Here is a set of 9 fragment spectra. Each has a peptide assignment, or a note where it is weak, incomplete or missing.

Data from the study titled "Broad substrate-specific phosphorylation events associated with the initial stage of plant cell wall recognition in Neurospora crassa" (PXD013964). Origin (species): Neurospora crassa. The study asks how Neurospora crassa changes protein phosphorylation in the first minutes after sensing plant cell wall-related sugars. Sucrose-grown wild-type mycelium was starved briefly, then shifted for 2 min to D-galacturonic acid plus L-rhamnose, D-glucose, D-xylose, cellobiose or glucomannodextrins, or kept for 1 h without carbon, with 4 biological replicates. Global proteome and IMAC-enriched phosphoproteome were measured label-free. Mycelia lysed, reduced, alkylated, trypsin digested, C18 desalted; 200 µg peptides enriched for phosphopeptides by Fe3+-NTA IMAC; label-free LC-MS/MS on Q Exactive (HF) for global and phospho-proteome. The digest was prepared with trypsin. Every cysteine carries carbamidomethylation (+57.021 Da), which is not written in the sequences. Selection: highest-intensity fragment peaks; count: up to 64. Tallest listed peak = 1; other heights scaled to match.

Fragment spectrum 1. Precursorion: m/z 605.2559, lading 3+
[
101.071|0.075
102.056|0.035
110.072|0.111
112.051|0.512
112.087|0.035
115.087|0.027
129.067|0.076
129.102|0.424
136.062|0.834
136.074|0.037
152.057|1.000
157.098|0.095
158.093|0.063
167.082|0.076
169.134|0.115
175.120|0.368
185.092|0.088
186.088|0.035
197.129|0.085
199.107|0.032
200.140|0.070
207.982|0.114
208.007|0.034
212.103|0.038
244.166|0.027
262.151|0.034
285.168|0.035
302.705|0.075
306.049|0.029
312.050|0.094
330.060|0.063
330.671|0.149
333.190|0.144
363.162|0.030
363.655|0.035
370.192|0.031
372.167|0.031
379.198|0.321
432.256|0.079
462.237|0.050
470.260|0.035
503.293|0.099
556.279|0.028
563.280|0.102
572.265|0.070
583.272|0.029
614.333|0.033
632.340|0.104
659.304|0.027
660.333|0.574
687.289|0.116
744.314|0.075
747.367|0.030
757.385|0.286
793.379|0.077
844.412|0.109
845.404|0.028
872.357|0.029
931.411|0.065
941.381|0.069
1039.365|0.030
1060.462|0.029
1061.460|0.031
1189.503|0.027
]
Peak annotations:
- y1 +R, 175.120
- y4 +TAD, 462.237
- y5 +T, 563.280
- y6 +P, 660.333
- y6(2+), 330.671
- y7 +P, 757.385
- y7(2+), 379.198
- y8 +S, 844.412
- b2 +AG, 129.067
- b3 +R, 285.168
- y1-NH3, 158.093
- y7-H2O(2+), 370.192
- b6-H3PO4, 572.265
- b7-H3PO4, 687.289
- b8-H3PO4, 744.314
- b10-H2O, 1039.365
- a2, 101.071
- internal PPTTAD, 583.272
- immonium R-NH3, 112.087
Sequence: AGRS[Phospho]SMDGQSPPTTADR
ID confidence: 50%
Alternatives: AGRSS[Phospho]MDGQSPPTTADR - 50%
Species: Neurospora crassa

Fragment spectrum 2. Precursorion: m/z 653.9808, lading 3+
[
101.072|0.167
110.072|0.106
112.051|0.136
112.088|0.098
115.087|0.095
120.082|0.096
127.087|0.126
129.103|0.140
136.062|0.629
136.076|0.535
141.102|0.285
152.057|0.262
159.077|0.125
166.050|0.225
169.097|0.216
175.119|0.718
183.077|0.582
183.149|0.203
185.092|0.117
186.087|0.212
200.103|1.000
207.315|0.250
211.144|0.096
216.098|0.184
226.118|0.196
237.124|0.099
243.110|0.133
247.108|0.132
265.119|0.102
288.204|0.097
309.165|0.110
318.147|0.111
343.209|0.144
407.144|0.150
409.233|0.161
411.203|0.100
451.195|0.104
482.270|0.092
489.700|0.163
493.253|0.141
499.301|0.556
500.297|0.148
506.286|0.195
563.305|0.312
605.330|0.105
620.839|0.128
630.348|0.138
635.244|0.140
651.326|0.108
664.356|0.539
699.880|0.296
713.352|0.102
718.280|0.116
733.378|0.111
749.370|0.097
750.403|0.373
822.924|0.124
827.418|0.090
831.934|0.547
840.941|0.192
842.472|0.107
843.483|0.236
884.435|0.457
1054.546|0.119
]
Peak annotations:
- y1 +R, 175.119
- y2 +L, 288.204
- y4 +PN, 499.301
- y13(2+), 713.352
- b2 +AQ, 200.103
- y4-NH3, 482.270
- y12-H3PO4(2+), 620.839
- y13-H3PO4(2+), 664.356
- y14-H3PO4(2+), 699.880
- y15-H3PO4(2+), 750.403
- y16-H3PO4(2+), 831.934
- b2-NH3, 183.077
- immonium Q, 101.072
- immonium R-NH3, 112.088
- immonium Y, 136.076
Sequence: AQYTASTGSSLRAS[Phospho]PNLR
ID confidence: 65%
Alternatives: AQYTAST[Phospho]GSSLRASPNLR - 10%; AQYTASTGS[Phospho]SLRASPNLR - 5%; AQYTASTGSS[Phospho]LRASPNLR - 5%
Species: Neurospora crassa

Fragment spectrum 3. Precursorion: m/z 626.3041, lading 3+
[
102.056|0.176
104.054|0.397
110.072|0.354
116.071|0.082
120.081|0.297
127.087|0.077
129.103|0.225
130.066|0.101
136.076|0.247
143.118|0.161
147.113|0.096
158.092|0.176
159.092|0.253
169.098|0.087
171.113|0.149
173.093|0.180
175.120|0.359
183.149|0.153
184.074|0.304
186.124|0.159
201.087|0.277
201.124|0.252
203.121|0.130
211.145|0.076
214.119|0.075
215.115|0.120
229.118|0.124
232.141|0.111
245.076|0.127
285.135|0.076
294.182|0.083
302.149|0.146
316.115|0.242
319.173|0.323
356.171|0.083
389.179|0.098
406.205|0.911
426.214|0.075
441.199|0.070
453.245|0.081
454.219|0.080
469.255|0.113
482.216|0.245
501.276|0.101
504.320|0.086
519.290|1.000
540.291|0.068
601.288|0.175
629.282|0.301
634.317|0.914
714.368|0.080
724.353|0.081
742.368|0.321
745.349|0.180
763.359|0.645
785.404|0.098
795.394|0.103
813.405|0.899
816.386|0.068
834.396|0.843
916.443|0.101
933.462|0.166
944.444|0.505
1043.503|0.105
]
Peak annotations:
- y1 +R, 175.120
- y2 +G, 232.141
- y3 +S, 319.173
- y4 +S, 406.205
- y5 +L, 519.290
- y6 +D, 634.317
- y7 +E, 763.359
- y8 +A, 834.396
- y9 +V, 933.462
- b4, 482.216
- b5 +F, 629.282
- b6 +L, 742.368
- b7 +A, 813.405
- b8 +M, 944.444
- y1-NH3, 158.092
- y2-NH3, 215.115
- y3-NH3, 302.149
- y4-NH3, 389.179
- y5-H2O, 501.276
- y7-H2O, 745.349
- y8-H2O, 816.386
- y9-NH3, 916.443
- b6-H2O, 724.353
- b7-H2O, 795.394
- a4, 454.219
- a5, 601.288
- a6, 714.368
- internal VA-CO, 143.118
- internal VA, 171.113
- internal AE-CO, 173.093
- internal AE, 201.087
- internal LS, 201.124
- internal DL, 229.118
- internal ED, 245.076
- internal HF, 285.135
- internal AED, 316.115
- internal AHF, 356.171
- internal AHFL, 469.255
- immonium E, 102.056
- immonium M, 104.054
- immonium H, 110.072
- immonium F, 120.081
- immonium W, 159.092
Sequence: SWAHFLAMVAEDLSSGR
ID confidence: 99%
Modified residues: none
Theoretical neutral mass: 1875.8938 Da
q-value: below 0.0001
Species: Neurospora crassa
Order not shown by the fragments: S1-H4

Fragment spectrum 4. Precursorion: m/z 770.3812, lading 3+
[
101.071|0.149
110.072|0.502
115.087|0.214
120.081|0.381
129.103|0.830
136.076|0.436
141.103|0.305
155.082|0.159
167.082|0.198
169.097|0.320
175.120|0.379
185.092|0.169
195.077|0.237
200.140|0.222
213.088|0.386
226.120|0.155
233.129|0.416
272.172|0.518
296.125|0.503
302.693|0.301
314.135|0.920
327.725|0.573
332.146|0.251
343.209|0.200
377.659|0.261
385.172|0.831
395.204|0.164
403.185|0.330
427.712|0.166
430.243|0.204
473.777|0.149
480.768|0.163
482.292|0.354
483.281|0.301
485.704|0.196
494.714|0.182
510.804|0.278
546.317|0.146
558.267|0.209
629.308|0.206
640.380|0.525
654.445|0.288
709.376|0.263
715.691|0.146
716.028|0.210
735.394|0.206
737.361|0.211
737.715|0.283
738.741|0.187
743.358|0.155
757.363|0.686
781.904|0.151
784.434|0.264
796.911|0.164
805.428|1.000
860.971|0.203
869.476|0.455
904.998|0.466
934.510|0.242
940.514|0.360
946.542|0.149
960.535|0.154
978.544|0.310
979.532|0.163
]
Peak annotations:
- y1 +R, 175.120
- y2 +P, 272.172
- y5 +ILR, 654.445
- y5(2+), 327.725
- y8(2+) +PPD, 482.292
- y9(2+) +G, 510.804
- y10(2+) +A, 546.317
- y14(2+), 735.394
- b3 +[Acetyl]-STT, 332.146
- b4 +A, 403.185
- y8-NH3, 946.542
- y8-NH3(2+), 473.777
- y16-H3PO4(2+), 805.428
- y17-H3PO4(2+), 869.476
- y18-H3PO4(2+), 904.998
- y19-H3PO4(2+), 940.514
- b2-H2O, 213.088
- b3-H2O, 314.135
- b4-H2O, 385.172
- precursor-H3PO4(3+), 737.715
- internal GP, 155.082
- internal AK, 200.140
- internal AGP, 226.120
- immonium Y, 136.076
Sequence: [Acetyl]-STTAAKAS[Phospho]GSYAAGPPDILRPR
ID confidence: 90%
Alternatives: [Acetyl]-STTAAKASGS[Phospho]YAAGPPDILRPR - 5%
Modified residues: acetylation on the N-terminus and phosphorylation on S8
Theoretical neutral mass: 2308.1213 Da
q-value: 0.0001
Species: Neurospora crassa
Order not shown by the fragments: S1-T3, A5-S8, G9-A12, P15-D17, I18-R20

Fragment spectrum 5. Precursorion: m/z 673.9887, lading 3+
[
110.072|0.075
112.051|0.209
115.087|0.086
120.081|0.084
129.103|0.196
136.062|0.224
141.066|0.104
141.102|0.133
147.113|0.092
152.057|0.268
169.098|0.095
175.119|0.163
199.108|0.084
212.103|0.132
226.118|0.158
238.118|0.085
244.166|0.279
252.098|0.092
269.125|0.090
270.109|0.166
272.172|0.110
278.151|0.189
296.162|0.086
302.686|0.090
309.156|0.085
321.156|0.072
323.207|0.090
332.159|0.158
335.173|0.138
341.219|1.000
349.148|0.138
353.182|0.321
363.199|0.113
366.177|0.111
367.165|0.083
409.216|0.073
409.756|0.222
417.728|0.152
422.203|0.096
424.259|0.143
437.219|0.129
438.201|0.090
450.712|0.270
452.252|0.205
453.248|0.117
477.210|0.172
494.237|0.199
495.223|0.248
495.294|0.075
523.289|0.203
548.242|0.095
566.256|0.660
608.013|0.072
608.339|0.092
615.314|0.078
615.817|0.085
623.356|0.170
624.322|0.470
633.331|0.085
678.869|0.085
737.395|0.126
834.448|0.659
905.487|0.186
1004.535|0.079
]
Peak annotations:
- y1 +K, 147.113
- y2 +P, 244.166
- y3 +P, 341.219
- y6 +GPQ, 623.356
- y7 +N, 737.395
- y8 +P, 834.448
- y8(2+), 417.728
- y9 +A, 905.487
- y9(2+), 453.248
- y14(2+), 678.869
- y1-H2O, 129.103
- y3-H2O, 323.207
- y4-NH3, 452.252
- y8-NH3(2+), 409.216
- b3-H3PO4, 270.109
- b4-H3PO4, 367.165
- b5-H3PO4, 438.201
- b6-H3PO4, 495.223
- b7-H3PO4, 566.256
- internal PA-CO, 141.102
- internal PA, 169.098
- internal PT, 199.108
- internal PN, 212.103
- internal PQ, 226.118
- internal PNG, 269.125
- internal PPT-H2O, 278.151
- internal PPT, 296.162
- internal PPTG, 353.182
- internal PNGP, 366.177
- internal PNGPQ, 494.237
- internal PPTGVA, 523.289
Sequence: [Acetyl]-SAS[Phospho]PAGAPPTGVAPNGPQPPK
ID confidence: 85%
Alternatives: [Acetyl]-S[Phospho]ASPAGAPPTGVAPNGPQPPK - 10%
Modified residues: acetylation on the N-terminus and phosphorylation on S3
Theoretical neutral mass: 2018.9463 Da
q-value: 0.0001
Species: Neurospora crassa
Order not shown by the fragments: S1-A7, P8-V12, G16-Q18

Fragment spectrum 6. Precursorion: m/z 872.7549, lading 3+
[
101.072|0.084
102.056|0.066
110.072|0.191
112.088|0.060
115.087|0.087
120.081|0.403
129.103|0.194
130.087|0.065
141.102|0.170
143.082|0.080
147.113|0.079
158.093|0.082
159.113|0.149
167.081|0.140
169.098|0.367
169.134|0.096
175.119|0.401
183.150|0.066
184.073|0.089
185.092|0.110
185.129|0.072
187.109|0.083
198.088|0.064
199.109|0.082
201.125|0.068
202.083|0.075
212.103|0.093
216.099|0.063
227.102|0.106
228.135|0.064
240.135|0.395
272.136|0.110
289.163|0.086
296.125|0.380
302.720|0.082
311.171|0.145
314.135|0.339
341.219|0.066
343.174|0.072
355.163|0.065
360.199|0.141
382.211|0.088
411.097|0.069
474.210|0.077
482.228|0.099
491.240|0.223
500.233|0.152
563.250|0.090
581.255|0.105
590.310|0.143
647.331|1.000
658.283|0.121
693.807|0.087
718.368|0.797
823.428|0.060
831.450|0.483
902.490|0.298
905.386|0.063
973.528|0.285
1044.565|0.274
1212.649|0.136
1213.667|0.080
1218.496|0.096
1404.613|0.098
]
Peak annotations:
- y1 +R, 175.119
- y2 +N, 289.163
- y3 +A, 360.199
- y4 +M, 491.240
- y5 +V, 590.310
- y6 +G, 647.331
- y7 +A, 718.368
- y8 +I, 831.450
- y9 +A, 902.490
- y10 +A, 973.528
- y11 +A, 1044.565
- y13 +PA, 1212.649
- b2 +SV, 187.109
- b5 +PSE, 500.233
- b14, 1404.613
- y1-NH3, 158.093
- y2-NH3, 272.136
- y3-NH3, 343.174
- y4-NH3, 474.210
- b2-H2O, 169.098
- b5-H2O, 482.228
- a2, 159.113
- internal AA-CO, 115.087
- internal AA, 143.082
- internal PS-H2O, 167.081
- internal SN-H2O, 184.073
- internal PS, 185.092
- internal AI, 185.129
- internal EP-CO, 199.109
- internal SN, 202.083
- internal NP, 212.103
- internal EP, 227.102
- internal AGV, 228.135
- internal PAA, 240.135
- internal PSE-H2O, 296.125
- internal PAAA, 311.171
- internal PSE, 314.135
- internal IAGV, 341.219
- internal PAAAA, 382.211
- immonium E, 102.056
- immonium R-NH3, 112.088
Sequence: SVPSEPST[Phospho]PVAASNPAAAAIAGVMANR
ID confidence: 50%
Alternatives: SVPSEPSTPVAAS[Phospho]NPAAAAIAGVMANR - 25%; SVPSEPS[Phospho]TPVAASNPAAAAIAGVMANR - 25%
Species: Neurospora crassa

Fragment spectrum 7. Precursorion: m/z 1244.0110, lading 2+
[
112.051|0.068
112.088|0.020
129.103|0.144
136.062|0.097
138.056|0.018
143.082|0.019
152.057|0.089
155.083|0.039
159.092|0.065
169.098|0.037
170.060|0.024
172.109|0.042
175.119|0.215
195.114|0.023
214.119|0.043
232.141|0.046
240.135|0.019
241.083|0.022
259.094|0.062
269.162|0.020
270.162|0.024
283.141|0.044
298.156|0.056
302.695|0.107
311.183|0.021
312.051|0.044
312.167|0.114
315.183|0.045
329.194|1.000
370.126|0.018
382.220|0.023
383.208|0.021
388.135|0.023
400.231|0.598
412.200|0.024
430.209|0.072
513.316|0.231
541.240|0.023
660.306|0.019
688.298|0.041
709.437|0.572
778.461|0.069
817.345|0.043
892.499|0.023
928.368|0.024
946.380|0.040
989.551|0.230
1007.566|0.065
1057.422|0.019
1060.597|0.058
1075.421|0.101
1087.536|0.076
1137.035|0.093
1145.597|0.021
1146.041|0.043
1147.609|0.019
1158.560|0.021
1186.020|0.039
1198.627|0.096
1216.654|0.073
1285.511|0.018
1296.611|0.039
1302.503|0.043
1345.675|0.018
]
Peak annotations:
- y1 +R, 175.119
- y2 +G, 232.141
- y3 +P, 329.194
- y4 +A, 400.231
- y5 +L, 513.316
- y7 +PV, 709.437
- y10 +PNS[Phospho], 1087.536
- y11 +A, 1158.560
- b2 +KW, 315.183
- b3 +D, 430.209
- b5 +EE, 688.298
- b6 +E, 817.345
- b7 +E, 946.380
- b8 +E, 1075.421
- y3-H2O, 311.183
- y3-NH3, 312.167
- y4-H2O, 382.220
- y4-NH3, 383.208
- y8-H3PO4, 778.461
- y9-H3PO4, 892.499
- y10-H3PO4, 989.551
- y11-H3PO4, 1060.597
- b2-NH3, 298.156
- b3-H2O, 412.200
- b4-H2O, 541.240
- b7-H2O, 928.368
- b8-H2O, 1057.422
- b11-H3PO4, 1302.503
- internal PG, 155.083
- internal AP, 169.098
- internal EE-H2O, 241.083
- internal EE, 259.094
- internal APN, 283.141
- internal EEE-H2O, 370.126
- internal EEE, 388.135
- immonium R-NH3, 112.088
- immonium W, 159.092
Sequence: KWDEEEEES[Phospho]SAPNS[Phospho]PVLAPGR
ID confidence: 70%
Alternatives: KWDEEEEESS[Phospho]APNS[Phospho]PVLAPGR - 30%
Species: Neurospora crassa

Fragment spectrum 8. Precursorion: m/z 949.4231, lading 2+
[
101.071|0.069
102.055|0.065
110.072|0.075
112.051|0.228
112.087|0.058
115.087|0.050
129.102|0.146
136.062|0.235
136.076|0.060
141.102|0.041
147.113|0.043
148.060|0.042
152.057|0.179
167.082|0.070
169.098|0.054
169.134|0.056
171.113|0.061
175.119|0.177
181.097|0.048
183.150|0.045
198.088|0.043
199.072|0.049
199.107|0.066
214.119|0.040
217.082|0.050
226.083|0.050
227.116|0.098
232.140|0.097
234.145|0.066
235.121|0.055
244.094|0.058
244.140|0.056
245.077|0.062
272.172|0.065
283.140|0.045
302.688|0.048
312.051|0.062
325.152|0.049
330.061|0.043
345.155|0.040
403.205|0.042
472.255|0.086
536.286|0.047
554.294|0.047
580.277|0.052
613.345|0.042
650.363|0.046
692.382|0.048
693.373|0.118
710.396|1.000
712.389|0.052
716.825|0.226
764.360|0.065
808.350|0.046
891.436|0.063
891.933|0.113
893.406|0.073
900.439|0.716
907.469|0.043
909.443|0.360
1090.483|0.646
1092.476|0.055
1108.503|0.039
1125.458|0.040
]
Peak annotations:
- y1 +R, 175.119
- y2 +G, 232.140
- y4 +GN, 403.205
- y6 +PL, 613.345
- y7 +P, 710.396
- b2 +SR, 244.140
- b4 +VE, 472.255
- b6 +YE, 764.360
- b7 +E, 893.406
- y7-NH3, 693.373
- y10-H3PO4, 907.469
- b2-NH3, 227.116
- b10-H3PO4, 1090.483
- precursor-H3PO4(2+), 900.439
- internal LG, 171.113
- internal EGG-H2O, 226.083
- internal EGG, 244.094
- internal PPLGNG, 536.286
- immonium E, 102.055
- immonium R-NH3, 112.087
- immonium Y, 136.076
Sequence: SRVEYEEGGT[Phospho]PPLGNGR
ID confidence: 99%
Modified residues: phosphorylation on T10
Theoretical neutral mass: 1896.8367 Da
Species: Neurospora crassa
Order not shown by the fragments: S1-R2, V3-E4, Y5-E6, G8-T10, P12-L13, G14-N15

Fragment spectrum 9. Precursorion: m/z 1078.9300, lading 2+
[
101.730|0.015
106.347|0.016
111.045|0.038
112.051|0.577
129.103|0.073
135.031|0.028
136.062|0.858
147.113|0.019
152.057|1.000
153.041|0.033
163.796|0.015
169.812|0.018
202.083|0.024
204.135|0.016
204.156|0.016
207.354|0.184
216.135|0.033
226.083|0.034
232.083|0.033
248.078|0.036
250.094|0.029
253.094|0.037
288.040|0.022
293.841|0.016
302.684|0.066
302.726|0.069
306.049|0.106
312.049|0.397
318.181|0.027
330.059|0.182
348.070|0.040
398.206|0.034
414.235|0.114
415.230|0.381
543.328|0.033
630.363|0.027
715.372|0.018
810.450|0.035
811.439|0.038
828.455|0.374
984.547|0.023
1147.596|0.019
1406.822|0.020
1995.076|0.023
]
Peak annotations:
- y1 +K, 147.113
- y2 +G, 204.135
- y3 +N, 318.181
- y4 +P, 415.230
- y5 +K, 543.328
- y6 +S, 630.363
- y8 +PT, 828.455
- y10 +GV, 984.547
- y11 +Y, 1147.596
- b2 +NS, 202.083
- y1-H2O, 129.103
- y4-NH3, 398.206
- y8-H2O, 810.450
- y8-NH3, 811.439
- internal PTSK, 414.235
Sequence: NSS[Phospho]STGNS[Phospho]DYGVPTSKPNGK
ID confidence: 30%
Alternatives: NSSS[Phospho]TGNS[Phospho]DYGVPTSKPNGK - 20%; NSS[Phospho]S[Phospho]TGNSDYGVPTSKPNGK - 10%; NSS[Phospho]ST[Phospho]GNSDYGVPTSKPNGK - 5%